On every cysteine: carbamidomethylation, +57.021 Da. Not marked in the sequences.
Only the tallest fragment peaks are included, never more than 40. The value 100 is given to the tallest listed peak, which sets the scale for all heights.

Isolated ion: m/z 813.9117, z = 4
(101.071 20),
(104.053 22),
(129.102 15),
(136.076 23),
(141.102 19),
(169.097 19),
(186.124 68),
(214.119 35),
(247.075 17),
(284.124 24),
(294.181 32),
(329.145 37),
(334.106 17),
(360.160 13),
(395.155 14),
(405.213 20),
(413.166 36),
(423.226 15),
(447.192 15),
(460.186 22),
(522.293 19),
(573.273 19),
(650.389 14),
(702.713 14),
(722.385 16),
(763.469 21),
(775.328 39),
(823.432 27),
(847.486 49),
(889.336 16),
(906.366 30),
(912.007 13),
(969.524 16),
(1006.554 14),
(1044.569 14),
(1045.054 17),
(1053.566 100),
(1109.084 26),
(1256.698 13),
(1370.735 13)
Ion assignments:
  1053.57 y18^2
  186.12 a2
  847.49 y14^2
  775.33 b7
  329.15 b3
  413.17 int(PADE)
  214.12 b2
  294.18 y2
  906.37 b8
  1109.08 y19-NH3^2
  284.12 int(PAD)
  104.05 immonium M
  460.19 b4
  763.47 y6
  405.21 y3-H2O
  101.07 immonium Q
  169.10 int(PA)
  522.29 y4
  573.27 b5
  141.10 int(PA-CO)
  1045.05 y18-NH3^2
  247.08 int(DM)
  334.11 int(SDM)
  889.34 b8-NH3
  969.52 y16^2
  423.23 y3
  129.10 y1-H2O
  447.19 int(DMLS)
  1006.55 y8
  650.39 y5
  702.71 y18^3
  1044.57 y18-H2O^2
  912.01 y15^2
  360.16 int(DML)
  1256.70 y10
  1370.74 y11
Sequences that fit: {"NVDMLSDMIQPADEPILNHLQDIKVEFK": "secure"}
Modifications: none
Formula: C143H230N36O46S2
Theoretical neutral mass: 3251.6206 Da
Error: -0.9 ppm
Explained intensity: 92%
Backbone bonds with an ion: 18 of 27
Measured neutral mass: 3251.618 Da
Order not shown by the fragments: N1-V2, S6-D7, I9-Q10, P11-A12, P15-L17, H19-L20, Q21-D22, F27-K28

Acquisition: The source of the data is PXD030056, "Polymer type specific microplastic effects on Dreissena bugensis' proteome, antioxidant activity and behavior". Species sampled: Dreissena rostriformis bugensis. Sample details: material: digestive gland. The enzyme used for digestion was trypsin. The instrument was Q Exactive HF-X.